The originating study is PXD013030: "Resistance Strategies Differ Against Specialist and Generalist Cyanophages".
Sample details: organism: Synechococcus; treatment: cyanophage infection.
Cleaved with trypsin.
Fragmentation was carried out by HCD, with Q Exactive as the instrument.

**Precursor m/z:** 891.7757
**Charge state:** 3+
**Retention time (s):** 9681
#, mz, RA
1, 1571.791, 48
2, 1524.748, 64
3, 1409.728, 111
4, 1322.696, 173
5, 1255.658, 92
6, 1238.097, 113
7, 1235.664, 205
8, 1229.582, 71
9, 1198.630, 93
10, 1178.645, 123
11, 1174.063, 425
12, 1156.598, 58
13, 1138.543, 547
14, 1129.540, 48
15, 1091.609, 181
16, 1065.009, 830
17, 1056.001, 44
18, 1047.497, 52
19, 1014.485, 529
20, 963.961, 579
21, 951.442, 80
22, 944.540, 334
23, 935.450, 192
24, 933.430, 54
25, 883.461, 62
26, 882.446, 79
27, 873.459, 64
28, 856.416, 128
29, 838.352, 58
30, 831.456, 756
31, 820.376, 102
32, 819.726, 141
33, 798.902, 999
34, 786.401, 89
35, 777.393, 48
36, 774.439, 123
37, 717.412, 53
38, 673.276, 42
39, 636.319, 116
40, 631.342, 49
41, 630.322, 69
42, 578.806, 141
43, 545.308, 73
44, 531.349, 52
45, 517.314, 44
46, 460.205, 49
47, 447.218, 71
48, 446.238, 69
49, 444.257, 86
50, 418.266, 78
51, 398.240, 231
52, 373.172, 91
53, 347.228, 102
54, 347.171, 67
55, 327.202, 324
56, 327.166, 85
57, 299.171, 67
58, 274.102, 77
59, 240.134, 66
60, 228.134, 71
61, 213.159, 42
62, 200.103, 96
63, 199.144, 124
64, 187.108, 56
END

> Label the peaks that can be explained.
b2 199.144, int(QA) 200.103, int(VQ) 228.134, int(SAD) 274.102, int(VQA) 299.171, b3 327.202, int(QAF) 347.171, b4 398.240, y4 444.257, int(VQAF) 446.238, a5 517.314, b5 545.308, y10^2 578.806, y6 630.322, y11^2 636.319, y14^2 798.902, y15^2 856.416, y17^2 935.450, y18^2 963.961, y19^2 1014.485, y20-H2O^2 1056.001, y20^2 1065.009, y21-H2O^2 1129.540, y21^2 1138.543, y10 1156.598, y22^2 1174.063, y23-NH3^2 1229.582, y23^2 1238.097

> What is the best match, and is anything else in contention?
  VVQAFTTGSADPLDDLRQEGEPTAR, 0.99

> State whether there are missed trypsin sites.
missed=1; after R17.

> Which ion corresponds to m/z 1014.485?
The ion y19^2 accounts for m/z 1014.485: the last 19 residues (TGSADPLDDLRQEGEPTAR), charge 2+.

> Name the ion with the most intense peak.
m/z 798.902 is assigned as y14^2, that is, the last 14 residues (PLDDLRQEGEPTAR), charge 2+.